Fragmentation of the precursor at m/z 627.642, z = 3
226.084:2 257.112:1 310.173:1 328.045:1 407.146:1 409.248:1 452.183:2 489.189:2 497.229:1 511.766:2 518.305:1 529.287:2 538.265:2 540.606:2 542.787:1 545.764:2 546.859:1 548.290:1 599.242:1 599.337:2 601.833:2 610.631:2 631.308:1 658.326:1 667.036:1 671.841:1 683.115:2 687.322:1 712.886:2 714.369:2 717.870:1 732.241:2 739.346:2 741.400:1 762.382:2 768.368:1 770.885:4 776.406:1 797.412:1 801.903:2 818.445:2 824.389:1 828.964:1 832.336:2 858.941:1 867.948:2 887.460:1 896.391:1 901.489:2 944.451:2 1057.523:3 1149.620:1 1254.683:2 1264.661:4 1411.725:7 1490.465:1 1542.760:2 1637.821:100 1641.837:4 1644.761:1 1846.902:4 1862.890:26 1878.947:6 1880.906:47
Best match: ENPEFDLHFEK(+86.04)VYK - 85% or none of these - 15%
Mods: hydroxyisobutyrylation on K11; Molecular formula: C88H125N19O27; Bond coverage: 7 of 13; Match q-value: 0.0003; Protein's organism: Mus musculus; Precursor neutral mass: 1879.904 Da
Peak assignments: y12 (1637.821), parent (1880.906), y10 (1411.725), y9 (1264.661), y11++ (770.885), y11-NH3++ (762.382), b4-H2O (452.183), b2-H2O (226.084), int PEFDLH (739.346), y8 (1149.620), y2 (310.173), y3 (409.248), b5-H2O (599.242)

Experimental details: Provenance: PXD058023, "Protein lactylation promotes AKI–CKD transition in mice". The sample under study is from Mus musculus. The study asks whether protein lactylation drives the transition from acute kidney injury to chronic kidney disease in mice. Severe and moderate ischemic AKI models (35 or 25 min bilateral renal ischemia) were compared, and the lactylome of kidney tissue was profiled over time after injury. Proteolysis was carried out with trypsin. Instrument used: timsTOF Pro. Fragments with a clear isotope pattern were recalculated as singly charged ions.